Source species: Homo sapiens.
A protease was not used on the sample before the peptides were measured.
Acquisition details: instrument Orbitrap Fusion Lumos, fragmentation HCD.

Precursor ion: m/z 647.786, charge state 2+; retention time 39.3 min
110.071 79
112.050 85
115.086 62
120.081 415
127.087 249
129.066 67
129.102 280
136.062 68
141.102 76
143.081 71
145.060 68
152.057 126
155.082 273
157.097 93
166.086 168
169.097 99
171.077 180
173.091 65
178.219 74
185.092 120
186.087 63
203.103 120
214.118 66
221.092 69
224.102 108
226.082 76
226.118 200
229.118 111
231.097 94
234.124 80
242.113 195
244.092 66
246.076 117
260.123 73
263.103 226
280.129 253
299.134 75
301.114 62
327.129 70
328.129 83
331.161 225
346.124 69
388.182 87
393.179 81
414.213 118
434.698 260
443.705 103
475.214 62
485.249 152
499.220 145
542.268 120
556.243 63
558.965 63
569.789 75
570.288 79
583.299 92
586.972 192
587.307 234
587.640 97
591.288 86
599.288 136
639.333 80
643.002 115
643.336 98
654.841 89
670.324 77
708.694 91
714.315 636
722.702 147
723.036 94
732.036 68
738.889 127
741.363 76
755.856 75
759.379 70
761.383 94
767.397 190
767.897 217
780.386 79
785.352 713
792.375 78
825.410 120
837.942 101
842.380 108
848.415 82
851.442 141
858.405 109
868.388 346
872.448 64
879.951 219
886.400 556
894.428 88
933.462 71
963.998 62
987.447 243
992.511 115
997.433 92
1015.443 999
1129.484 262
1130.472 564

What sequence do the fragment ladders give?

Precursor m/z 647.786, charge 2+, neutral mass 1293.557 Da.

b ladder (N-terminus first), start = proton (1.007):
b ion 414.213: +413.206 = a gap that this step does not resolve
b ion 485.249: +71.036 = A
b ion 542.268: +57.019 = G
b ion 599.288: +57.020 = G
b ion 714.315: +115.027 = D
b ion 785.352: +71.037 = A
b ion 886.400: +101.048 = T
b ion 1015.443: +129.043 = E
b ion 1129.484: +114.041 = N
MH+ less water exceeds the last b ion by 147.07, corresponding to F

Together the steps give [413.206 Da]AGGDATENF, with each open stretch written as its mass.

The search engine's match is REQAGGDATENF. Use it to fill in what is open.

REQ weighs 413.202, for the gap of 413.206.
Calculated mass 1293.559 Da; observed 1293.557 Da.

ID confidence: secure
What each peak is:
* 1015.443 = b10+
* 785.352 = b8+
* 714.315 = b7+
* 886.400 = b9+
* 120.081 = imm(F)
* 868.388 = b9-H2O+
* 1129.484 = b11+
* 434.698 = b9-H2O++
* 280.129 = y2+
* 987.447 = a10+
* 263.103 = y2-NH3+
* 166.086 = y1+
* 485.249 = b4+
* 499.220 = b10-H2O++
* 599.288 = b6+
* 542.268 = b5+
* 414.213 = b3+
* 858.405 = a9+
* 443.705 = b9++
* 997.433 = b10-H2O+
* 393.179 = b8++
* 244.092 = internal GDA
* 556.243 = b11-H2O++
* 186.087 = internal AGG
* 301.114 = internal AGGD